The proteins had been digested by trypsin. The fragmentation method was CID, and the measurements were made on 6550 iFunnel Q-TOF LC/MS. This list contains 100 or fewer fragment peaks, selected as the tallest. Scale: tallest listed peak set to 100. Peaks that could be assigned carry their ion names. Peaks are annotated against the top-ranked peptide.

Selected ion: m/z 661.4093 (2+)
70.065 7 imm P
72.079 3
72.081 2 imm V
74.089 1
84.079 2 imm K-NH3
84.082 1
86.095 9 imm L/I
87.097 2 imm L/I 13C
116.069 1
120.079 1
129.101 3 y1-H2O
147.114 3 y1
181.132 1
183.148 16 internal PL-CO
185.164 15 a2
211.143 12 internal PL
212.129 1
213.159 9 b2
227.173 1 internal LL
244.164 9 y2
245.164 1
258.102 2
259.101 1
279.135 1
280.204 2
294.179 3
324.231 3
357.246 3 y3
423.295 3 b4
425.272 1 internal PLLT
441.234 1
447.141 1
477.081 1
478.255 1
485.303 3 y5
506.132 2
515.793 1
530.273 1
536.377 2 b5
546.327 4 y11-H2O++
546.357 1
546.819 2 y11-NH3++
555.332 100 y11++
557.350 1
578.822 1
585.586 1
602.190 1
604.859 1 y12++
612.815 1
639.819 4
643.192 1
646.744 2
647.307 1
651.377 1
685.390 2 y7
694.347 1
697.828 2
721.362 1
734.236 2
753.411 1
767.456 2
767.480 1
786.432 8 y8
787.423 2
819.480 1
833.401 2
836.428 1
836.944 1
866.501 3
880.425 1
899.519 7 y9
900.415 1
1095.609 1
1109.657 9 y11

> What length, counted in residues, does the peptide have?
13 residues.

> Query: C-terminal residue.
K, that is, lysine.

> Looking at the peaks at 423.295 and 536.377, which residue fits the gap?
A difference of 113.082 is observed; it matches leucine or isoleucine (L/I), residue mass 113.084.

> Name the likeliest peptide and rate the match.
LVPLLTEAGALPK
ID confidence: confident

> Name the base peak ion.
Peak m/z 555.332 -> y11++: the last 11 residues (PLLTEAGALPK), charge 2+.

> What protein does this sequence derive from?
Glutaredoxin (X2C0H0), residues 11 to 23.

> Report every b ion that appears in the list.
b2, b4 and b5.

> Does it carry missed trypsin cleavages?
No, none.